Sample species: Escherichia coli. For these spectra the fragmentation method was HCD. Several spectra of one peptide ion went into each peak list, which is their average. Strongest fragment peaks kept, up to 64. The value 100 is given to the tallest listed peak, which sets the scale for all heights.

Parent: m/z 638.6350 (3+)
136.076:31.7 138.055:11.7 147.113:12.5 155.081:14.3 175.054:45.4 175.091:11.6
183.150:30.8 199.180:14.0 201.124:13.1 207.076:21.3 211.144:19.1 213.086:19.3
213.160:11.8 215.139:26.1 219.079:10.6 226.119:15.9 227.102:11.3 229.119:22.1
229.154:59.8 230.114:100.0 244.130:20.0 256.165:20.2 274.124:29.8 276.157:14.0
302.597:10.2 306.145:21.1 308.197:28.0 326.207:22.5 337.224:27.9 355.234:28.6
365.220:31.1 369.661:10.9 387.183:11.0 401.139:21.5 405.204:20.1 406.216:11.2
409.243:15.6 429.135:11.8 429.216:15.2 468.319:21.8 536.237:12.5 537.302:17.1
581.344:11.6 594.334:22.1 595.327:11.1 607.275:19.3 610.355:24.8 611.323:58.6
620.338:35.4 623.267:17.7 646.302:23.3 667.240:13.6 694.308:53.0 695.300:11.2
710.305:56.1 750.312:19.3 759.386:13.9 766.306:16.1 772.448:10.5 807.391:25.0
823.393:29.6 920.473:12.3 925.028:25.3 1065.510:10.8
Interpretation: AM[Oxidation]SVM[Oxidation]DVVELISAMEEK, probability 98%
Elemental formula: C79H136N18O30S3
Theoretical neutral mass: 1912.8832 Da
Fragment ions:
136.076:31.7(?) 138.055:11.7(?) 147.113:12.5(y1) 155.081:14.3(b2-CH4SO) 175.054:45.4(?) 175.091:11.6(?)
183.150:30.8(?) 199.180:14.0(?) 201.124:13.1(?) 207.076:21.3(?) 211.144:19.1(?) 213.086:19.3(?)
213.160:11.8(?) 215.139:26.1(?) 219.079:10.6(b2) 226.119:15.9(?) 227.102:11.3(?) 229.119:22.1(?)
229.154:59.8(?) 230.114:100.0(?) 244.130:20.0(?) 256.165:20.2(?) 274.124:29.8(?) 276.157:14.0(y2)
302.597:10.2(?) 306.145:21.1(?) 308.197:28.0(?) 326.207:22.5(?) 337.224:27.9(?) 355.234:28.6(?)
365.220:31.1(?) 369.661:10.9(?) 387.183:11.0(y3-H2O) 401.139:21.5(?) 405.204:20.1(?) 406.216:11.2(?)
409.243:15.6(?) 429.135:11.8(?) 429.216:15.2(?) 468.319:21.8(?) 536.237:12.5(y4) 537.302:17.1(?)
581.344:11.6(?) 594.334:22.1(?) 595.327:11.1(?) 607.275:19.3(y5) 610.355:24.8(?) 611.323:58.6(?)
620.338:35.4(?) 623.267:17.7(?) 646.302:23.3(?) 667.240:13.6(b6) 694.308:53.0(y6) 695.300:11.2(y6 isotope)
710.305:56.1(?) 750.312:19.3(?) 759.386:13.9(?) 766.306:16.1(b7) 772.448:10.5(?) 807.391:25.0(y7)
823.393:29.6(?) 920.473:12.3(y8) 925.028:25.3(?) 1065.510:10.8(?)